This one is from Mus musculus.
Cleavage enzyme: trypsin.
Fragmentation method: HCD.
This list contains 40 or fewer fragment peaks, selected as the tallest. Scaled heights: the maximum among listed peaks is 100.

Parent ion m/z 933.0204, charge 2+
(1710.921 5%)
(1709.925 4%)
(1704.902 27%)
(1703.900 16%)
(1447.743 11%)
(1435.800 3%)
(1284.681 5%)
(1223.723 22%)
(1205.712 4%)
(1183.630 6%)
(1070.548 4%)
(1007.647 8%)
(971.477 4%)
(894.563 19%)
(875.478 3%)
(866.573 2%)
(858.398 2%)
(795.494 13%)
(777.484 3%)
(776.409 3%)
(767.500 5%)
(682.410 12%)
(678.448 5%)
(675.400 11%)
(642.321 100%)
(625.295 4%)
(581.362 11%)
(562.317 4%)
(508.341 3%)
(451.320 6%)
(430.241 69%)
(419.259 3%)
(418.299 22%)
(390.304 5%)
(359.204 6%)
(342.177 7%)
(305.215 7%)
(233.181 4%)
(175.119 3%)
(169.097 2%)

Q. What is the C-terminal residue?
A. Residue: arginine (R).

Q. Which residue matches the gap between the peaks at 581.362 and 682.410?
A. The distance between the peaks is 101.048, which fits the residue mass of threonine (T), 101.048.

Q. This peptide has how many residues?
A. The peptide has 14 residues.

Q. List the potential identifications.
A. {"(tmtpro)-LYTLVLTDPDAPSR": "99%"}

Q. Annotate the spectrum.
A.
y1 175.12
y3 359.20
y4 430.24
y6 642.32
y8 858.40
y9 971.48
y10 1070.55
y11 1183.63
y12 1284.68
y13 1447.74
b1 418.30
b2 581.36
b3 682.41
b4 795.49
b5 894.56
b6 1007.65
b8 1223.72
b10 1435.80
y3-17 342.18
y6-17 625.30
b4-18 777.48
b8-18 1205.71
a1 390.30
a4 767.50
a5 866.57
internal AP 169.10
tag ion 305.22

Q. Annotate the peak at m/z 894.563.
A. The signal at m/z 894.563 is annotated b5: the first 5 residues (LYTLV), charge 1+.

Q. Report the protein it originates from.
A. Phosphatidylethanolamine-binding protein 1 (Pebp1, P70296), residues 63 to 76.

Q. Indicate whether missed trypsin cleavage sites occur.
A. No site was missed.

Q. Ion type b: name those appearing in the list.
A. b1, b2, b3, b4, b5, b6, b8 and b10.